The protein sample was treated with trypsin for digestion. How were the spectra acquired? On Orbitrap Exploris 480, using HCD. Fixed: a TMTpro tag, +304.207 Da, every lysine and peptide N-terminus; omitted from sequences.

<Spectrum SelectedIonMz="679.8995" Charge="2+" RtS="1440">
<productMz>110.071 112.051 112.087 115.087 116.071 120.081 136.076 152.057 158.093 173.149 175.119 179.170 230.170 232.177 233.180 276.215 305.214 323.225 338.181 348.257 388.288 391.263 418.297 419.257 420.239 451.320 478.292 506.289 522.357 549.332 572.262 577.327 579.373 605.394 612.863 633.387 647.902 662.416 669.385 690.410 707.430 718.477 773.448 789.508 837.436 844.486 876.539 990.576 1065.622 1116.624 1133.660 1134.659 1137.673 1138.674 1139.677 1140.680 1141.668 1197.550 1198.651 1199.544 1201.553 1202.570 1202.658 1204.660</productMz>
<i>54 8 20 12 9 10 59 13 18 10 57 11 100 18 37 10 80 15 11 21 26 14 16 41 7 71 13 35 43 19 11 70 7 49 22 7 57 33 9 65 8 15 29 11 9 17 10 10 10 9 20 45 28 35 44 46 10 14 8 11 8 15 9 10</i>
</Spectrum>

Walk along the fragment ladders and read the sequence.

Precursor m/z 679.8995, charge 2+, neutral mass 1357.784 Da.

y ions read from the C-terminal end; the starting point is water plus a proton (19.018):
y1 451.320: +432.302 = K(+304.21)
y2 522.357: +71.037 = A
y3 669.385: +147.028 = M(+15.99)
Final y -> MH+: 689.41 = a stretch of undetermined residues

b series, N-terminal residue first, counted from a proton (1.007):
b1 419.257: +418.250 = N with the terminal +304.21
b2 506.289: +87.032 = S
b3 577.327: +71.038 = A
b4 690.410: +113.083 = L/I
End of the b ladder to MH+ - H2O: 650.37 = a stretch of undetermined residues

Peptide matched to the spectrum: NSALM[Oxidation]AK, computed mass 1357.788 Da. The mass differences alone cannot distinguish L from I.

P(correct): 0.99
Marked peaks: 451.320 (y1 +K); 522.357 (y2 +A); 669.385 (y3 +M[Oxidation]); 419.257 (b1 +N); 506.289 (b2 +S); 577.327 (b3 +A); 690.410 (b4 +L); 605.394 (y3-CH4SO); 718.477 (y4-CH4SO); 773.448 (b5-CH4SO); 844.486 (b6-CH4SO); 391.263 (a1); 478.292 (a2); 549.332 (a3); 662.416 (a4); 647.902 (prec-CH4SO 2+); 305.214 (cleaved tag)